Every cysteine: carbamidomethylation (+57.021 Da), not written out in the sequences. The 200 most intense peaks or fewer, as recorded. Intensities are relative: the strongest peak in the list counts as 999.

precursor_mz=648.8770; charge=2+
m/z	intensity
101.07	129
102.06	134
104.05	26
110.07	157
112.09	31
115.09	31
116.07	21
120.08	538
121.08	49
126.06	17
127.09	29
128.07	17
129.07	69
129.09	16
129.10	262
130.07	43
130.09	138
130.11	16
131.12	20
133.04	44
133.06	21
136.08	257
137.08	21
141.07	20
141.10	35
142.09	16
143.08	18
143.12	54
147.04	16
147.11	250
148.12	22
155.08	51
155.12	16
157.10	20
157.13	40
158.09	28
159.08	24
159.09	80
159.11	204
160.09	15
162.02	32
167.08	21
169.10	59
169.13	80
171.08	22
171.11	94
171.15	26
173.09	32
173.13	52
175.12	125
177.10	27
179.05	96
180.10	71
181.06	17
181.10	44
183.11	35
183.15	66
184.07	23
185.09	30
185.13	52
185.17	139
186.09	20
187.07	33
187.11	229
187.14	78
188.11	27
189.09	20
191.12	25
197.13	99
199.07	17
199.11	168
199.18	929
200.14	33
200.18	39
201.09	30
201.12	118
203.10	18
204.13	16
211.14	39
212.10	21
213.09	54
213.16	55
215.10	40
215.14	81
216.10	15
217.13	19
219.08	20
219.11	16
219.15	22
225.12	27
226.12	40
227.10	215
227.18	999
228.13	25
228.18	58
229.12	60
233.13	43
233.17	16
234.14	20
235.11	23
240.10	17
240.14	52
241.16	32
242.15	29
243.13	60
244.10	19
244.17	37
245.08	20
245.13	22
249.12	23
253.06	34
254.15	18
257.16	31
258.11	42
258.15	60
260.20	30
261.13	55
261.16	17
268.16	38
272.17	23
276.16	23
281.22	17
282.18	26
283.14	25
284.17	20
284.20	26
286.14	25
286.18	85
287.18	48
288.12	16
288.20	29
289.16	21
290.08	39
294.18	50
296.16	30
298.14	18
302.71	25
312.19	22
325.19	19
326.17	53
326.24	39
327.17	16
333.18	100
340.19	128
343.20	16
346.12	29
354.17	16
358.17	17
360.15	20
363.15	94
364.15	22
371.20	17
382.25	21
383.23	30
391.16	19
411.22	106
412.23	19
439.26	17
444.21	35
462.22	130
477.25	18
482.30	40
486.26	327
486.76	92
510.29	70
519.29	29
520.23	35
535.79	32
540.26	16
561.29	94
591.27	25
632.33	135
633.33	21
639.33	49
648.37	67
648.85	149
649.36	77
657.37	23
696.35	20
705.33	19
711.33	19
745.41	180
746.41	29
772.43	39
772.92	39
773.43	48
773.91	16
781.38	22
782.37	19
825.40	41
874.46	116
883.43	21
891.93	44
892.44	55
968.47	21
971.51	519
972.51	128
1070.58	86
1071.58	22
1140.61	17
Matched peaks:
ion	m/z
b2	227.18
a2	199.18
y9	971.51
y9^2	486.26
y1-H2O	129.10
y1	147.11
int(PE)	227.10
y7	745.41
int(PE-CO)	199.11
int(IV-CO)	185.17
y1-NH3	130.09
y6	632.33
imm. E	102.06
y4	462.22
int(PEL)	340.19
y9 isotope	972.51
int(VE-CO)	201.12
y8	874.46
int(PELA)	411.22
y3	333.18
int(VP)	197.13
int(AV)	171.11
y5	561.29
y9^2 isotope	486.76
y10	1070.58
int(EL-CO)	215.14
int(VP-CO)	169.13
int(PELAV)	510.29
int(VE)	229.12
int(EL)	243.13
y2-H2O	258.15
b2 isotope	228.18
int(IV)	213.16
int(AV-CO)	143.12
int(VPE)	326.17
int(LA)	185.13
int(PELAVE)	639.33
int(LA-CO)	157.13
a2 isotope	200.18
b3	326.24
y4-H2O	444.21
int(EG)	187.07
y10^2	535.79
int(EL-H2O)	225.12
int(LAV)	284.20
int(VEG)	286.14
int(EG-CO)	159.08
y1 isotope	148.12
y10 isotope	1071.58
y6 isotope	633.33
int(PELA) isotope	412.23
y9-H2O^2	477.25
int(IVPE)	439.26
y1-H2O isotope	130.11
Best match: LIVPELAVEGEK
Confidence: very high, 99%
Modified residues: none
Formula: C59H101N13O19
Explained intensity: 53%
Bonds covered: 9 of 11
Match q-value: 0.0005
Measured neutral mass: 1295.739 Da
Order not fixed by the main ion series: G10-E11

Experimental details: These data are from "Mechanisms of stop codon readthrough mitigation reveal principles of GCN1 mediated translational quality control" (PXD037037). The study covers Caenorhabditis elegans and Homo sapiens. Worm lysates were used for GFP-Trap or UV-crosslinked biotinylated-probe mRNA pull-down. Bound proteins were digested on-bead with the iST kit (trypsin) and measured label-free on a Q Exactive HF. Digestion enzyme: trypsin. Peptides were fragmented with HCD and the spectra were recorded on Q Exactive HF.